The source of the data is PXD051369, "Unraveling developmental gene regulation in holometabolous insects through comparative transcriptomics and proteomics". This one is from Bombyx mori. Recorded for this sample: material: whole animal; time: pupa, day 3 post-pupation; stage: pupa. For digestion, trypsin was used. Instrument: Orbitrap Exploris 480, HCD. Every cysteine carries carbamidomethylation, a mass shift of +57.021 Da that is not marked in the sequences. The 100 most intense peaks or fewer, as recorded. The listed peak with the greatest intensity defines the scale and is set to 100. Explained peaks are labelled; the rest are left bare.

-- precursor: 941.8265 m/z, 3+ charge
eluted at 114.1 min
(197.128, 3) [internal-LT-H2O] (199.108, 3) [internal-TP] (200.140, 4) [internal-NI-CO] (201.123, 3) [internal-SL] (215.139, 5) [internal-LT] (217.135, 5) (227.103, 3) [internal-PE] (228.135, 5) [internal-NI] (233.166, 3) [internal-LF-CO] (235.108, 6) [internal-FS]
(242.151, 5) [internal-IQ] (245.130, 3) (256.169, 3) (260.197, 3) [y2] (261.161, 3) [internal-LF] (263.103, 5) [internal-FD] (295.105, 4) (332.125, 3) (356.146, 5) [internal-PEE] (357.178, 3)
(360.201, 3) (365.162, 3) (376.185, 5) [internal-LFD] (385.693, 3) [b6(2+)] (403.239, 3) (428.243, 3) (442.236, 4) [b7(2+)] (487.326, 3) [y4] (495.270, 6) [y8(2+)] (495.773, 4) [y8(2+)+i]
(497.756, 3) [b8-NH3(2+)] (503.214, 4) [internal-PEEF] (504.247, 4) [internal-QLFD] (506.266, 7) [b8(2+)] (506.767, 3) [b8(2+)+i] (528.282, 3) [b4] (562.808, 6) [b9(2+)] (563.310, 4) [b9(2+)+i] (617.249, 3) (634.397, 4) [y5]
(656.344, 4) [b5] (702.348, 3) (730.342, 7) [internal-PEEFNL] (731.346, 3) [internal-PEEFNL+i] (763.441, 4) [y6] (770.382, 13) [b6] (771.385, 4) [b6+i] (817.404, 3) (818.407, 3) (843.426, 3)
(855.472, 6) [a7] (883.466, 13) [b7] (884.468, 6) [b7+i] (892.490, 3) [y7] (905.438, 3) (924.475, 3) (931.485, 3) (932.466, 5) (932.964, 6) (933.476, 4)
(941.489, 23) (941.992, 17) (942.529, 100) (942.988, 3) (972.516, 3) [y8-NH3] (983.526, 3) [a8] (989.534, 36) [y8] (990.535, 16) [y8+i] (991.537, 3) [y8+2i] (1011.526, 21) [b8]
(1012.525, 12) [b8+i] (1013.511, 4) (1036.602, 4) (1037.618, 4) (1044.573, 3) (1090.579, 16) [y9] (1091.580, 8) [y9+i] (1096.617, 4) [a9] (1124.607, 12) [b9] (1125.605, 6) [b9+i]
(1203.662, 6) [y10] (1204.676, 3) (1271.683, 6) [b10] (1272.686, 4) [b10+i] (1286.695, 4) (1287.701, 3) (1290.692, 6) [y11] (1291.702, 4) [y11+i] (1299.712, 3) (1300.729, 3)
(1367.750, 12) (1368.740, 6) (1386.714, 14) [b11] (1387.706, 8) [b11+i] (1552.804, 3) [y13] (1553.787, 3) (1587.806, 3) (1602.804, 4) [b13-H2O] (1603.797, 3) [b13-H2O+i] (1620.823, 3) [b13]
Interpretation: ERIEQNIQLFDFSLTPEEFNLLK (high)
Calculated monoisotopic mass: 2822.4491 Da | Explained intensity: 59% | Cleavages seen: 17 of 22 | Order taken from the database: E1-E4, N20-L21, L22-K23